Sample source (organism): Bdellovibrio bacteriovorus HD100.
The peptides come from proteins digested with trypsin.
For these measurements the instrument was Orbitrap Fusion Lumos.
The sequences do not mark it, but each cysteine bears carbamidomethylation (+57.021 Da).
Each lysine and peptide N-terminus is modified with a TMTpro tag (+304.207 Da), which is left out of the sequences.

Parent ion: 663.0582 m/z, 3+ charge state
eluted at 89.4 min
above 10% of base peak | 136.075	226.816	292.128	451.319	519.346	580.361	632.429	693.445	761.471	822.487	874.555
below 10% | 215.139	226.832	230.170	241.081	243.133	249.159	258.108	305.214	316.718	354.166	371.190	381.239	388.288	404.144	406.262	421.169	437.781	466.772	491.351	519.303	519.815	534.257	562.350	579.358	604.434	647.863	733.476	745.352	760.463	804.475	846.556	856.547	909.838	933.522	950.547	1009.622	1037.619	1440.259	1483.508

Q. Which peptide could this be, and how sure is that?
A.
* TLIEIYQELEK	99%

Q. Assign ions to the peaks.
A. 136.075 imm. Y, 215.139 internal IE-28, 243.133 internal IE, 258.108 internal QE, 292.128 internal YQ, 305.214 whole tag, 371.190 internal QEL, 406.262 b1, 421.169 internal YQE, 451.319 y1, 466.772 y5-18(2+), 491.351 a2, 519.346 b2, 534.257 internal EIYQ, 562.350 y2-18, 580.361 y2, 604.434 a3, 632.429 b3, 693.445 y3, 733.476 a4, 761.471 b4, 804.475 y4-18, 822.487 y4, 846.556 a5, 856.547 b5-18, 874.555 b5, 933.522 y5-17, 950.547 y5, 1009.622 a6, 1037.619 b6